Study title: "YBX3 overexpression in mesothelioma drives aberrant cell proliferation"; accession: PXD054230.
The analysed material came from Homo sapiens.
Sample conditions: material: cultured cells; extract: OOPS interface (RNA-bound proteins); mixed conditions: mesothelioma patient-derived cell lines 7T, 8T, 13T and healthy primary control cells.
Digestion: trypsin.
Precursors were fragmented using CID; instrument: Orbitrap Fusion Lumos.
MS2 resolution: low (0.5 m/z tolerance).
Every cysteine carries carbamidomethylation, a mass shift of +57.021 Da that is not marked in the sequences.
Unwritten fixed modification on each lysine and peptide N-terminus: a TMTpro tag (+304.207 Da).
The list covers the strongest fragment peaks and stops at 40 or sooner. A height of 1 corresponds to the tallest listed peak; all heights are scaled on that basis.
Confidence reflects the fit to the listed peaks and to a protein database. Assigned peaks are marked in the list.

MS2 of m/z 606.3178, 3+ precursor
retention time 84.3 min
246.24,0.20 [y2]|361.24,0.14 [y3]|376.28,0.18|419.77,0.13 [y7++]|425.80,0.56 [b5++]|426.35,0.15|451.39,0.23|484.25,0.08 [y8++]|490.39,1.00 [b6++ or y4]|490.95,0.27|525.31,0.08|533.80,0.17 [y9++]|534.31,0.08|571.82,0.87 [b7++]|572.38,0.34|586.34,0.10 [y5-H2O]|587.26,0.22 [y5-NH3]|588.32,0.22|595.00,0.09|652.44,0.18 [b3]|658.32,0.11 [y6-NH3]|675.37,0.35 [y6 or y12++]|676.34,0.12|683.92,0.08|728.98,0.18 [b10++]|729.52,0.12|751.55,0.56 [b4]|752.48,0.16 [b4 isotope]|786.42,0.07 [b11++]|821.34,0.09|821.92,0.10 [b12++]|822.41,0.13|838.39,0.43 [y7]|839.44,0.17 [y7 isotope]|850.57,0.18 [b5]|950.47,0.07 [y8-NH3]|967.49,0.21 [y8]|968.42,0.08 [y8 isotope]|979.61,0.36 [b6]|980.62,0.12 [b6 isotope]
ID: YALVVEYANEDAR
Confidence: high
PTMs: only the fixed ones | Elemental formula: C75[13C]7H126N18[15N]2O26 | Theoretical neutral mass: 1815.9328 Da | Mass error: -0.7 ppm | Protein: Laminin subunit alpha-5 (LAMA5, O15230) | Organism: Homo sapiens | Stretches of unproven order: Y1-L3, A8-E10